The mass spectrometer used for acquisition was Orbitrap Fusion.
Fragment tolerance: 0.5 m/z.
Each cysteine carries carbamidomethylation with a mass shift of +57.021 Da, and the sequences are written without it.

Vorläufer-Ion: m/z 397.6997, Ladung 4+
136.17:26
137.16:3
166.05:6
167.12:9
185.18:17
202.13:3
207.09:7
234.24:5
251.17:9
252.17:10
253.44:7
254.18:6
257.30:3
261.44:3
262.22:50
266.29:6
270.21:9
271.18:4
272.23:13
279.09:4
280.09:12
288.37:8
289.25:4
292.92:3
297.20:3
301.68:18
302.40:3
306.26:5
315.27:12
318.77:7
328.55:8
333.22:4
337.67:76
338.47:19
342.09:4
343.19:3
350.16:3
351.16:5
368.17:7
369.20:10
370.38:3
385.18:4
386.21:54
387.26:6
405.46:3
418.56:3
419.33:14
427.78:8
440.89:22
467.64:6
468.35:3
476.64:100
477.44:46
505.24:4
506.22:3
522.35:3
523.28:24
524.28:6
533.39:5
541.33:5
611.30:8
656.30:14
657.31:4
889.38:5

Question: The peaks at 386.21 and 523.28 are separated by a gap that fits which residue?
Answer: With a residue mass of 137.06, histidine (H) matches the gap of 137.07.

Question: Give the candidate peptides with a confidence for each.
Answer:
#1 R[Label:13C(6)15N(4)]R[Label:13C(6)15N(4)]PEDYDIHNSR[Label:13C(6)15N(4)]	99%

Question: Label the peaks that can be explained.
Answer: y1 at 185.18 | y2 at 272.23 | y3 at 386.21 | y4 at 523.28 | y4^2+ at 262.22 | y6^3+ at 251.17 | b2 at 333.22 | b5^2+ at 337.67 | b7^2+ at 476.64 | b8^2+ at 533.39 | y2-H2O at 254.18 | y3-NH3 at 369.20 | y4-H2O at 505.24 | b2-H2O at 315.27 | b4-H2O at 541.33 | b5-H2O at 656.30 | y1-H2O or b2^2+ at 167.12 | b6^3+ or b4^2+ at 280.09 | b6^2+ or y10^3+ at 419.33 | Y immonium at 136.17 | y3-NH3 isotope at 370.38 | y3 isotope at 387.26 | y4 isotope at 524.28

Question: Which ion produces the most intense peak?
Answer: The peak at m/z 476.64 comes from b7^2+, that is, the first 7 residues (RRPEDYD), charge 2+.

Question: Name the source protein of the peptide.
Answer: YTH domain-containing protein 1 (YTHDC1, Q96MU7), residues 535 to 546.

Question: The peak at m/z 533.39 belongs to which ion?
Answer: m/z 533.39: b8^2+, the first 8 residues (RRPEDYDI), charge 2+.